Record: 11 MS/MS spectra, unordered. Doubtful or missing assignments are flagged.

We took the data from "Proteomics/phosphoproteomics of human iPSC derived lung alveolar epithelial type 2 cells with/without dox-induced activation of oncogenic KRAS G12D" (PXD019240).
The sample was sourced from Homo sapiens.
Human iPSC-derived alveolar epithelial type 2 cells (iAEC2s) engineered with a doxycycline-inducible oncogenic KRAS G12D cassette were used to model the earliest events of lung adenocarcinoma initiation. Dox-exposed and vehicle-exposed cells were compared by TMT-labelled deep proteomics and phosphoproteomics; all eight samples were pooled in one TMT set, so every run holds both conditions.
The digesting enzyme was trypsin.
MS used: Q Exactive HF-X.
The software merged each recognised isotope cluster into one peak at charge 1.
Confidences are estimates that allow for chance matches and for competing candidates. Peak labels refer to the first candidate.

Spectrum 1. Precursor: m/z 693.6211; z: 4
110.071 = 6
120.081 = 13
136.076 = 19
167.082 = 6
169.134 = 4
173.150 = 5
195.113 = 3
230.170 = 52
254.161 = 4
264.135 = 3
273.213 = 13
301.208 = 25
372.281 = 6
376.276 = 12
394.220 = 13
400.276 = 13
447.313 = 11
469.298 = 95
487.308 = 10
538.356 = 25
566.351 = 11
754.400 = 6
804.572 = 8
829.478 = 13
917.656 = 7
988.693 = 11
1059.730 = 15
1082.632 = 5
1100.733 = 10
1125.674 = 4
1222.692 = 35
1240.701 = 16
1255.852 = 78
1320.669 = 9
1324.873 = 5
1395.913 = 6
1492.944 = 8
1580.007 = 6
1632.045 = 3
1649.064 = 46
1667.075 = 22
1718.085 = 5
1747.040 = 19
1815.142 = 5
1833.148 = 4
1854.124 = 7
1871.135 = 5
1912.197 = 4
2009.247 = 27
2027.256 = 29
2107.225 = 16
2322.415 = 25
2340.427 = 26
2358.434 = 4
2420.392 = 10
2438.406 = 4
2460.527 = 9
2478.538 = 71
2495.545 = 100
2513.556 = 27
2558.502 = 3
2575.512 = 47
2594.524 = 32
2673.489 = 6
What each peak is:
| m/z | ion |
|---|---|
| 230.170 | cleaved tag |
| 273.213 | a1 |
| 301.208 | b1 |
| 372.281 | a2 |
| 376.276 | y1 |
| 400.276 | b2 |
| 447.313 | y2 |
| 469.298 | b3-H3PO4 |
| 566.351 | b4-H3PO4 |
| 804.572 | y3 |
| 917.656 | y4 |
| 988.693 | y5 |
| 1059.730 | y6 |
| 1255.852 | y8 |
| 1324.873 | y9-H3PO4 |
| 1395.913 | y10-H3PO4 |
| 1649.064 | y12-H3PO4 |
| 1747.040 | y12 |
| 2107.225 | y16-H3PO4 |
Hits:
  (tmt)-AVS(ph)PPPS(ph)PRAS(ph)PVAALK(tmt)AK(tmt)	85%

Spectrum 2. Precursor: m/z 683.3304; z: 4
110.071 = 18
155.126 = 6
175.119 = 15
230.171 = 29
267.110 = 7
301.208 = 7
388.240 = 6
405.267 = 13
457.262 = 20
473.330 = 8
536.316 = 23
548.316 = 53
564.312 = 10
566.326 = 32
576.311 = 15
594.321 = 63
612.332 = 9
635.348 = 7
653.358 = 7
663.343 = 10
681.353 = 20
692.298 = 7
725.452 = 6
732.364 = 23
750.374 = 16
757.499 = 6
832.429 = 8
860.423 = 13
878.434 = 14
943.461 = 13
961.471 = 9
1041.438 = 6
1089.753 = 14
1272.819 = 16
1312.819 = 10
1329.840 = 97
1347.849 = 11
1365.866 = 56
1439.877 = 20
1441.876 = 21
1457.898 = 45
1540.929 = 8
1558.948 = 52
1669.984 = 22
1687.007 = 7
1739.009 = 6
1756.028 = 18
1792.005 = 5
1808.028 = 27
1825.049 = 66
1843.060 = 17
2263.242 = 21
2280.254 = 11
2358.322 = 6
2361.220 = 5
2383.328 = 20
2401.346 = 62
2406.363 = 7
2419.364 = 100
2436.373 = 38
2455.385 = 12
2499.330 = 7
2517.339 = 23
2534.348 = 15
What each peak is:
| m/z | ion |
|---|---|
| 110.071 | H immonium |
| 175.119 | y1 |
| 230.171 | cleaved tag |
| 301.208 | b1 |
| 388.240 | b2 |
| 457.262 | b3-H3PO4 |
| 594.321 | b4-H3PO4 |
| 681.353 | b5-H3PO4 |
| 692.298 | b4 |
| 1089.753 | y5 |
| 1272.819 | y8-H3PO4 |
| 1329.840 | y9-H3PO4 |
| 1457.898 | y10-H3PO4 |
| 1558.948 | y11-H3PO4 |
| 1687.007 | y12-H3PO4 |
Hits:
  (tmt)-ASS(ph)HSS(ph)QTQGGGS(ph)VTK(tmt)K(tmt)R	75%
  (tmt)-ASSHS(ph)S(ph)QTQGGGS(ph)VTK(tmt)K(tmt)R	15%
Positional isomers that this scan does not fully resolve.

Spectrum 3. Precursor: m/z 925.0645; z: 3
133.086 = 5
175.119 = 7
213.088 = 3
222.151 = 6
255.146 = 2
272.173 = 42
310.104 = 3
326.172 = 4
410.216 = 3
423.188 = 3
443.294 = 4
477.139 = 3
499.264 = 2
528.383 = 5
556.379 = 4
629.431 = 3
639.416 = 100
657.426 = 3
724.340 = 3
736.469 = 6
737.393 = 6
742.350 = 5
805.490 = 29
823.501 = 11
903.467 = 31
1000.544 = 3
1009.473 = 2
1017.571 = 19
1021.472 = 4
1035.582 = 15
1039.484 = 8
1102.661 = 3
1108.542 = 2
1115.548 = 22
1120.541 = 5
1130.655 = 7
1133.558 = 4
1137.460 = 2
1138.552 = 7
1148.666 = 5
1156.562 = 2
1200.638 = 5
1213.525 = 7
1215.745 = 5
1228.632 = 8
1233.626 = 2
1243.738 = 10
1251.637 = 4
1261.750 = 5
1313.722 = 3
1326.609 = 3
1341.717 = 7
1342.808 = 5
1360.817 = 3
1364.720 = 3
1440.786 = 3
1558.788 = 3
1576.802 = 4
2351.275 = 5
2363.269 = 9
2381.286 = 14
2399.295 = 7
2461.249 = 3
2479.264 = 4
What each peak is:
| m/z | ion |
|---|---|
| 175.119 | y1 |
| 213.088 | internal-PD |
| 222.151 | b2++ |
| 255.146 | y2-NH3 |
| 272.173 | y2 |
| 326.172 | internal-PDI |
| 443.294 | b2 |
| 477.139 | internal-PS(ph)PD |
| 499.264 | y5-H3PO4 |
| 528.383 | a3 |
| 556.379 | b3 |
| 639.416 | b4-H3PO4 |
| 736.469 | b5-H3PO4 |
| 737.393 | b4 |
| 742.350 | y7-H3PO4 |
| 903.467 | b6-H3PO4 |
| 1115.548 | b8-H3PO4 |
| 1137.460 | y10-H3PO4 |
| 1213.525 | b8 |
| 1228.632 | b9-H3PO4 |
| 1326.609 | b9 |
| 1341.717 | b10-H3PO4 |
| 1440.786 | b11-H3PO4 |
Hits:
  (tmt)-GRLT(ph)PS(ph)PDIIVLS(ph)DNEASS(ph)PR	95%

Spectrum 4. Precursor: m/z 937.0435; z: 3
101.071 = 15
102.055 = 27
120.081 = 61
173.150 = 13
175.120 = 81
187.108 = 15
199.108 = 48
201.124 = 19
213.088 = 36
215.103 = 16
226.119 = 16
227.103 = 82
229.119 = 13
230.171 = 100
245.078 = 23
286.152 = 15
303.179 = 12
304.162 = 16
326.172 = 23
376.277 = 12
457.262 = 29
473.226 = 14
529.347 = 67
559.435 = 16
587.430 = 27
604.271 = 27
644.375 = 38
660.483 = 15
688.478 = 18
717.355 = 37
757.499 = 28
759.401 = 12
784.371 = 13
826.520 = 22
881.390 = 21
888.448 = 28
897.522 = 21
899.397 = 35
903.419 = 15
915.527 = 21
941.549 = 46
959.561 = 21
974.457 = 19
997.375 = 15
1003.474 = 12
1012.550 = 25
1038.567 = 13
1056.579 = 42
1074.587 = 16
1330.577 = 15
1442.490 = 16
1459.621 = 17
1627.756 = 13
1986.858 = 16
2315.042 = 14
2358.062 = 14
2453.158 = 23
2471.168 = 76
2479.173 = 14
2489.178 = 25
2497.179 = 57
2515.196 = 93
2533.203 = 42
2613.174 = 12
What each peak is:
| m/z | ion |
|---|---|
| 101.071 | Q immonium |
| 102.055 | E immonium |
| 175.120 | y1 |
| 230.171 | cleaved tag |
| 286.152 | y2-NH3 |
| 303.179 | y2 |
| 529.347 | y4 |
| 559.435 | a1 |
| 587.430 | b1 |
| 644.375 | y5 |
| 660.483 | a2 |
| 688.478 | b2 |
| 757.499 | b3-H3PO4 |
| 759.401 | y6 |
| 888.448 | y7 |
| 1003.474 | y8 |
| 1330.577 | y11-H3PO4 |
| 1459.621 | y12-H3PO4 |
Hits:
  (tmt)-K(tmt)TS(ph)S(ph)DDES(ph)EEDEDDLLQR	45%

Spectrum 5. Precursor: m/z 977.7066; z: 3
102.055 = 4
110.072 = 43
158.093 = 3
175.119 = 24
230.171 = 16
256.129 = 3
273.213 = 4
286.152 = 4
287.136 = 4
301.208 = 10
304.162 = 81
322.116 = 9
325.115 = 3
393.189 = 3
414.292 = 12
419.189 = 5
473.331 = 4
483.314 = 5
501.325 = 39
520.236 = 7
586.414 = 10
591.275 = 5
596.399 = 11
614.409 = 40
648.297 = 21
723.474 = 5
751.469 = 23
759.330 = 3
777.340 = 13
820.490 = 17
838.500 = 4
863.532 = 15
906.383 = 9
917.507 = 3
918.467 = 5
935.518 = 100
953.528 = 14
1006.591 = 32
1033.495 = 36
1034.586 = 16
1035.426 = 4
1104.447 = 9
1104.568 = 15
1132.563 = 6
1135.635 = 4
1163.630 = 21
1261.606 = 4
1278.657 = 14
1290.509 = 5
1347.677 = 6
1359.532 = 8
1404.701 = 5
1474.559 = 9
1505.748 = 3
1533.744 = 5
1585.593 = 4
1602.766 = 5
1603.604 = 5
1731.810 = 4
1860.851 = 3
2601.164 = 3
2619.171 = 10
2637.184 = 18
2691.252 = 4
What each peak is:
| m/z | ion |
|---|---|
| 102.055 | E immonium |
| 110.072 | H immonium |
| 158.093 | y1-NH3 |
| 175.119 | y1 |
| 230.171 | cleaved tag |
| 273.213 | a1 |
| 286.152 | y2-H2O |
| 287.136 | y2-NH3 |
| 301.208 | b1 |
| 304.162 | y2 |
| 414.292 | b2 |
| 419.189 | y3 |
| 473.331 | a3 |
| 483.314 | b3-H2O |
| 501.325 | b3 |
| 520.236 | y4 |
| 586.414 | a4 |
| 591.275 | y5 |
| 596.399 | b4-H2O |
| 614.409 | b4 |
| 648.297 | y6 |
| 723.474 | a5 |
| 751.469 | b5 |
| 759.330 | y7-H2O |
| 777.340 | y7 |
| 820.490 | b6-H3PO4 |
| 906.383 | y8 |
| 918.467 | b6 |
| 935.518 | b7-H3PO4 |
| 1033.495 | b7 |
| 1034.586 | b8-H3PO4 |
| 1035.426 | y9 |
| 1104.447 | y10-H3PO4 |
| 1104.568 | a8 |
| 1132.563 | b8 |
| 1163.630 | b9-H3PO4 |
| 1261.606 | b9 |
| 1278.657 | b10-H3PO4 |
| 1290.509 | y12-H3PO4 |
Hits:
  (tmt)-ALSIHS(ph)DVEDS(ph)GES(ph)EEEGATDER	95%

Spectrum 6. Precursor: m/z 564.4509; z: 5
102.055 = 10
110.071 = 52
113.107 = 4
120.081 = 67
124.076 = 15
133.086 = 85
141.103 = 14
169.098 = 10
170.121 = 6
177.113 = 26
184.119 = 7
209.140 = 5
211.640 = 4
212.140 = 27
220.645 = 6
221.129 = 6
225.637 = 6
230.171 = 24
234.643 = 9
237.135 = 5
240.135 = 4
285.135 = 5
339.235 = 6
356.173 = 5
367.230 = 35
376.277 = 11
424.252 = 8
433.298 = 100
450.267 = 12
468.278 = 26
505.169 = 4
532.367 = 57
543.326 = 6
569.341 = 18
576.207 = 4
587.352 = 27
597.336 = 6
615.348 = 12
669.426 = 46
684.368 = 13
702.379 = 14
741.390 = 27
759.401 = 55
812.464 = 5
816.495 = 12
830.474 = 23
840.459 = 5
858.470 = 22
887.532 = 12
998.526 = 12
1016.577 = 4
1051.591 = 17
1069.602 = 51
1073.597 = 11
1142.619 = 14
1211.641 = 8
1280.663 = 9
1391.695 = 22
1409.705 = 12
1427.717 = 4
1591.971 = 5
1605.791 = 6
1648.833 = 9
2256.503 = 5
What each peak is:
| m/z | ion |
|---|---|
| 102.055 | E immonium |
| 110.071 | H immonium |
| 120.081 | F immonium |
| 184.119 | b1++ |
| 209.140 | internal-HV-CO |
| 225.637 | b2-H2O++ |
| 230.171 | cleaved tag |
| 234.643 | b2++ |
| 237.135 | internal-HV |
| 285.135 | internal-FH |
| 339.235 | a1 |
| 356.173 | internal-AFH |
| 367.230 | b1 |
| 376.277 | y1 |
| 433.298 | y2 |
| 450.267 | b2-H2O |
| 468.278 | b2 |
| 532.367 | y3 |
| 587.352 | a3 |
| 597.336 | b3-H2O |
| 615.348 | b3 |
| 669.426 | y4 |
| 684.368 | b4-H2O |
| 702.379 | b4 |
| 741.390 | b5-H2O |
| 759.401 | b5 |
| 816.495 | y5 |
| 830.474 | a6 |
| 840.459 | b6-H2O |
| 858.470 | b6 |
| 887.532 | y6 |
| 998.526 | b8-H3PO4 |
| 1016.577 | y7 |
| 1073.597 | y8 |
| 1142.619 | y9-H3PO4 |
Hits:
  (tmt)-HTFSGVAS(ph)VES(ph)SS(ph)GEAFHVGK(tmt)	35%
  (tmt)-HTFSGVAS(ph)VESS(ph)S(ph)GEAFHVGK(tmt)	30%
  (tmt)-HTFSGVASVES(ph)S(ph)S(ph)GEAFHVGK(tmt)	20%
  (tmt)-HTFSGVAS(ph)VES(ph)S(ph)SGEAFHVGK(tmt)	15%
Positional isomers that this scan does not fully resolve.

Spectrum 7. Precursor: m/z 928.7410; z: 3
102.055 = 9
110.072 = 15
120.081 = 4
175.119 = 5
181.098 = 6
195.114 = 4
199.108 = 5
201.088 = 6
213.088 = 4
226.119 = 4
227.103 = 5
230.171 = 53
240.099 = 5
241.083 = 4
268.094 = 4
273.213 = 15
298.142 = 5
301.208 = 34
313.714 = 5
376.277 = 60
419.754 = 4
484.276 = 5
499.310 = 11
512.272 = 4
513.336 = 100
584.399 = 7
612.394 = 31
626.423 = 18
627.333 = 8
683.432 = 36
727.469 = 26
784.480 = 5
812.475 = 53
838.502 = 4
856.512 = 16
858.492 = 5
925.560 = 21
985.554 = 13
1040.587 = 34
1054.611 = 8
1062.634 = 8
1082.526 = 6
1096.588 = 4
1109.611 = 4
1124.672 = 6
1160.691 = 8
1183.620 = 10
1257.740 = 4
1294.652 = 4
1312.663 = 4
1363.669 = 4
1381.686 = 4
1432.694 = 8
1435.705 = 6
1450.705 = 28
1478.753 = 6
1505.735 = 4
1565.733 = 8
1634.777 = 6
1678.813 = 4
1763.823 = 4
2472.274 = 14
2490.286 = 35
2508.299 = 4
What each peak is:
| m/z | ion |
|---|---|
| 102.055 | E immonium |
| 110.072 | H immonium |
| 181.098 | internal-PT-H2O |
| 199.108 | internal-PT |
| 201.088 | internal-AE |
| 230.171 | cleaved tag |
| 273.213 | a1 |
| 301.208 | b1 |
| 313.714 | y3++ |
| 376.277 | y1 |
| 419.754 | y5-H2O++ |
| 484.276 | y6-H2O++ |
| 499.310 | b3 |
| 512.272 | internal-PTLAE |
| 513.336 | y2 |
| 584.399 | a4 |
| 612.394 | b4 |
| 626.423 | y3 |
| 683.432 | b5 |
| 727.469 | y4 |
| 784.480 | a6 |
| 812.475 | b6 |
| 838.502 | y5-H2O |
| 856.512 | y5 |
| 925.560 | b7 |
| 985.554 | y6 |
| 1040.587 | b8 |
| 1096.588 | y7-H2O |
| 1109.611 | b9-H3PO4 |
| 1183.620 | y8-H3PO4 |
| 1312.663 | y9-H3PO4 |
Hits:
  (tmt)-APTLAELDS(ph)S(ph)ES(ph)EEETLHK(tmt)	99%

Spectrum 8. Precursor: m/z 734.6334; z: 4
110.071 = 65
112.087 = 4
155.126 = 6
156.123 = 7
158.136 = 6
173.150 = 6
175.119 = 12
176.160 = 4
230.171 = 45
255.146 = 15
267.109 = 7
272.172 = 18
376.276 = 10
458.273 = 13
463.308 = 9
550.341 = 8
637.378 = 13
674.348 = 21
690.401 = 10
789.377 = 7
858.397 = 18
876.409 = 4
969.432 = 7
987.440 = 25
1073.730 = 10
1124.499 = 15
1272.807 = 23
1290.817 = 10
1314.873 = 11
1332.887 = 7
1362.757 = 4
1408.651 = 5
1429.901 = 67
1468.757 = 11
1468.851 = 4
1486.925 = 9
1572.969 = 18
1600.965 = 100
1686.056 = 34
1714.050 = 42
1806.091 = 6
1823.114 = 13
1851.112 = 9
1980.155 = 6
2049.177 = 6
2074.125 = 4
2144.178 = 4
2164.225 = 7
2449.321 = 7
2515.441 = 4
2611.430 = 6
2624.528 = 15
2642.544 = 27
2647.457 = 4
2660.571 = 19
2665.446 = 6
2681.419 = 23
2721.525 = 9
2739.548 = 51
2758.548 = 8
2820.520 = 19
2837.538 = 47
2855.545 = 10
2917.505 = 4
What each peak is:
| m/z | ion |
|---|---|
| 110.071 | H immonium |
| 112.087 | R-NH3 immonium |
| 175.119 | y1 |
| 230.171 | cleaved tag |
| 255.146 | y2-NH3 |
| 267.109 | internal-HE |
| 272.172 | y2 |
| 458.273 | y4 |
| 674.348 | y6 |
| 789.377 | y7 |
| 858.397 | y8-H3PO4 |
| 987.440 | y9-H3PO4 |
| 1073.730 | b3 |
| 1124.499 | y10-H3PO4 |
| 1314.873 | b5 |
| 1408.651 | y13-H3PO4 |
| 1429.901 | b6 |
| 1486.925 | b7 |
| 1572.969 | a8 |
| 1600.965 | b8 |
| 1686.056 | a9 |
| 1714.050 | b9 |
| 1823.114 | a10 |
| 1851.112 | b10 |
| 1980.155 | b11 |
| 2049.177 | b12-H3PO4 |
Hits:
  (tmt)-K(tmt)K(tmt)EIQN(deam)GNLHES(ph)DSESVPR	90%

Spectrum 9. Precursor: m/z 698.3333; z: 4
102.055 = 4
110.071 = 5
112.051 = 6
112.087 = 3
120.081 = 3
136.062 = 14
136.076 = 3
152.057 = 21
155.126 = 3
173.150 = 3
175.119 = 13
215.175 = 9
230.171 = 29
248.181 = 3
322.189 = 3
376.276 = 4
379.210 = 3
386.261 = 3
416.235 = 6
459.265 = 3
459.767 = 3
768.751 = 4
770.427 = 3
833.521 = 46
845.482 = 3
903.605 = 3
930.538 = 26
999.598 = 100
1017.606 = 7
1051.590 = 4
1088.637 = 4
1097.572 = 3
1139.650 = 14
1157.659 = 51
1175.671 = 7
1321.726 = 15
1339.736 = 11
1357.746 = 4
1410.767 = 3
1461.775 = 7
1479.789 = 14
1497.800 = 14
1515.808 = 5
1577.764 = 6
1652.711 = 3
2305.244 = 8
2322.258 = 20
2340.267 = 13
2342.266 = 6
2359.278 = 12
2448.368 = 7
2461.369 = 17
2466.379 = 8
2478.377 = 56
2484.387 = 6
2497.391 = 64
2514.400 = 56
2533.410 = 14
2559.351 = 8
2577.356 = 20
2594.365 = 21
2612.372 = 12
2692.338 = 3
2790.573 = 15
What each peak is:
| m/z | ion |
|---|---|
| 102.055 | E immonium |
| 112.087 | R-NH3 immonium |
| 120.081 | F immonium |
| 175.119 | y1 |
| 230.171 | cleaved tag |
| 322.189 | y2 |
| 379.210 | y3 |
| 416.235 | b2 |
| 833.521 | y5 |
| 999.598 | y7-H3PO4 |
| 1088.637 | b6 |
| 1097.572 | y7 |
| 1157.659 | b7-H2O |
| 1175.671 | b7 |
Hits:
  (tmt)-GEIK(tmt)DSSPS(ph)SS(ph)PS(ph)PK(tmt)GFR	35%
  (tmt)-GEIK(tmt)DSSPSS(ph)S(ph)PS(ph)PK(tmt)GFR	35%
  (tmt)-GEIK(tmt)DSS(ph)PSSS(ph)PS(ph)PK(tmt)GFR	10%
  (tmt)-GEIK(tmt)DSSPS(ph)S(ph)SPS(ph)PK(tmt)GFR	5%
Positional isomers that this scan does not fully resolve.

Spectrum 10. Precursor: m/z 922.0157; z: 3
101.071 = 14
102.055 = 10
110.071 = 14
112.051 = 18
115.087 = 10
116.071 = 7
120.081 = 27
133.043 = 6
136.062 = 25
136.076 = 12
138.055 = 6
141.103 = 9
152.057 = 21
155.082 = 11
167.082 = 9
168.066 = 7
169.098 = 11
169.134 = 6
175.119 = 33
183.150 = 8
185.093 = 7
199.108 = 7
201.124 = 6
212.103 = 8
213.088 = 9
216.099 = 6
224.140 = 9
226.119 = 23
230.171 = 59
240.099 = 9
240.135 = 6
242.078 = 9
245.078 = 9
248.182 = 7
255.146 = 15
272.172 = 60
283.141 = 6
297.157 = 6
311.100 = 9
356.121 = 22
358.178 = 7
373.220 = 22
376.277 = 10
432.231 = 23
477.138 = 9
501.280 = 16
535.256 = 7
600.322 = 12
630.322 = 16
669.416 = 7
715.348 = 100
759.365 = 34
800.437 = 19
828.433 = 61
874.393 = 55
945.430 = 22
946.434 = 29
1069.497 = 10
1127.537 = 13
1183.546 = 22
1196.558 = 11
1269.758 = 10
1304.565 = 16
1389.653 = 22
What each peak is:
| m/z | ion |
|---|---|
| 101.071 | Q immonium |
| 102.055 | E immonium |
| 133.043 | C(cam) immonium |
| 175.119 | y1 |
| 199.108 | internal-TP |
| 230.171 | cleaved tag |
| 245.078 | internal-DE |
| 255.146 | y2-NH3 |
| 272.172 | y2 |
| 373.220 | y3 |
| 432.231 | b2 |
| 501.280 | y4 |
| 600.322 | b4-H3PO4 |
| 630.322 | y5 |
| 715.348 | b5-H3PO4 |
| 759.365 | y6 |
| 828.433 | b6-H3PO4 |
| 874.393 | y7 |
| 945.430 | y8 |
| 1127.537 | y10-H3PO4 |
Hits:
  (tmt)-SDVS(ph)DIGS(ph)DNC(cam)S(ph)LADEEQTPR	98%

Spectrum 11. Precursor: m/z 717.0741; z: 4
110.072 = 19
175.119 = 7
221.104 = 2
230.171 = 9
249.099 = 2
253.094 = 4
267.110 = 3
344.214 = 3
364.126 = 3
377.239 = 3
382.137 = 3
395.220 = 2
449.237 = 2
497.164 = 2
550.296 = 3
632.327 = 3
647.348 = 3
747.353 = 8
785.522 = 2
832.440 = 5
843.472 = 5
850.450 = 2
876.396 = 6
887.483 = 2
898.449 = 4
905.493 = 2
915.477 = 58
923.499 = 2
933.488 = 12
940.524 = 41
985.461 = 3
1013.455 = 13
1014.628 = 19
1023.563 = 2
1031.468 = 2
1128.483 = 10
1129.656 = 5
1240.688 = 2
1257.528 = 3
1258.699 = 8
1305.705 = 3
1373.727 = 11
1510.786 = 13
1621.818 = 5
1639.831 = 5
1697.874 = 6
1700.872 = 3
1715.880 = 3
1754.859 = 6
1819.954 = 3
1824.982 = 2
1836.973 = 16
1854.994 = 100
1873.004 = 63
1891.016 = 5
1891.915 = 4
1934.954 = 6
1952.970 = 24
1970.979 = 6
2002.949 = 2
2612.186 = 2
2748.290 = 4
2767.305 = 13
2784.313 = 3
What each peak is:
| m/z | ion |
|---|---|
| 110.072 | H immonium |
| 175.119 | y1 |
| 230.171 | cleaved tag |
| 377.239 | b1 |
| 632.327 | b4-H3PO4 |
| 747.353 | b5-H3PO4 |
| 785.522 | y5 |
| 876.396 | b6-H3PO4 |
| 1013.455 | b7-H3PO4 |
| 1014.628 | y8 |
| 1128.483 | b8-H3PO4 |
| 1240.688 | y10-NH3 |
| 1257.528 | b9-H3PO4 |
| 1621.818 | y13-NH3 |
| 2002.949 | y16-NH3 |
Hits:
  (tmt)-FAS(ph)DDEHDEHDENGATGPVK(tmt)R at M+1	70%